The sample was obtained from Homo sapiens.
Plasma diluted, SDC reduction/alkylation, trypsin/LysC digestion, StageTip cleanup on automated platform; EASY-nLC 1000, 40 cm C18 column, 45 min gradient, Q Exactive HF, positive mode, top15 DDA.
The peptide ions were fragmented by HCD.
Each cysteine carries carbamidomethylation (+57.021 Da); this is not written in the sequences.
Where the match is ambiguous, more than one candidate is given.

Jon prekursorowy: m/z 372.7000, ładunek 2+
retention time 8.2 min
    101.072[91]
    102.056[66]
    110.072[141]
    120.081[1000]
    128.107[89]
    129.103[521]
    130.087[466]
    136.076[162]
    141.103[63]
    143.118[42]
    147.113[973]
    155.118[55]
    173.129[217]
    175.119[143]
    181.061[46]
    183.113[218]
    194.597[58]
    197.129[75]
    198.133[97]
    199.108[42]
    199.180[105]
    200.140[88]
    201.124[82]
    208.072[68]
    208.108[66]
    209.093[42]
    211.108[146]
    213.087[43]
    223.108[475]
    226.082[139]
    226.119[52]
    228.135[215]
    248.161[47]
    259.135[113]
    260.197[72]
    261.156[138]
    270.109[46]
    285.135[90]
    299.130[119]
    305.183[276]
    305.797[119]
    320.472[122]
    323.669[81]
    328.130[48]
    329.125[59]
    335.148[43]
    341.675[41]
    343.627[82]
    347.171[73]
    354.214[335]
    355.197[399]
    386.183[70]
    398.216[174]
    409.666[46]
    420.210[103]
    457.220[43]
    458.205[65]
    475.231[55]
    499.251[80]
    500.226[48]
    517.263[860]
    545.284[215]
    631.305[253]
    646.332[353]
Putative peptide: LGGPDGTK
Confidence: confident, 99%
PTMs: none | Monoisotopic mass: 743.3814 Da | Intensity explained: 38% | From protein: Cyclic nucleotide-gated channel beta-3 (CNGB3, Q9NQW8) | Location: 572-579 | Protein's organism: Homo sapiens | Neutral mass: 743.385 Da | Order not shown by the fragments: none
Fragment ions: 147.113: y1 | 248.161: y2 | 305.183: y3 | 420.210: y4 | 517.263: y5 | 259.135: y5++ | 631.305: y7 | 228.135: b3 | 129.103: y1-H2O | 130.087: y1-NH3 | 499.251: y5-H2O | 143.118: a2 | 200.140: a3 | 270.109: int. GPD